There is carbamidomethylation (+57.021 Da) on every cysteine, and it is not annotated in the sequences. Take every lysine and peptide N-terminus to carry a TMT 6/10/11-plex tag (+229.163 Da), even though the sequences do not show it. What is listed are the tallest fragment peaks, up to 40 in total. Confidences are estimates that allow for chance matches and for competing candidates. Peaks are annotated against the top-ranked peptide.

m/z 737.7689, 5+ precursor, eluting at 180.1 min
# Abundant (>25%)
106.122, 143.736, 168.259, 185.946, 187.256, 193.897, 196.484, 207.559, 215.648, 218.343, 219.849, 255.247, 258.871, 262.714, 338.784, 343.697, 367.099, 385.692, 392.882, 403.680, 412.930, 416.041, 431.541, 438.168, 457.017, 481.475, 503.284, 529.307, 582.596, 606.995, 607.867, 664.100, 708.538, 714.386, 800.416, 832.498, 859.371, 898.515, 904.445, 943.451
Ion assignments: y5 (529.307); y9 (898.515); b2 +IC (503.284); b4 +PN (714.386); b6 +ND (943.451)
Assignment: ICPNNDVTTQVSQECLDQNVLELAGQPGVTR
Match probability: 60%

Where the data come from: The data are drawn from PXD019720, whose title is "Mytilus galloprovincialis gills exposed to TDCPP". Taxon: Mytilus galloprovincialis. Recorded for this sample: run type: fraction series; material: gills; mixed conditions: control, solvent control (acetone) and TDCPP 10 µg/L at 7 and 28 days; extract: high pH reversed-phase peptide fraction; fraction: fraction 4. Protease: trypsin. Instrument | LTQ Orbitrap Elite.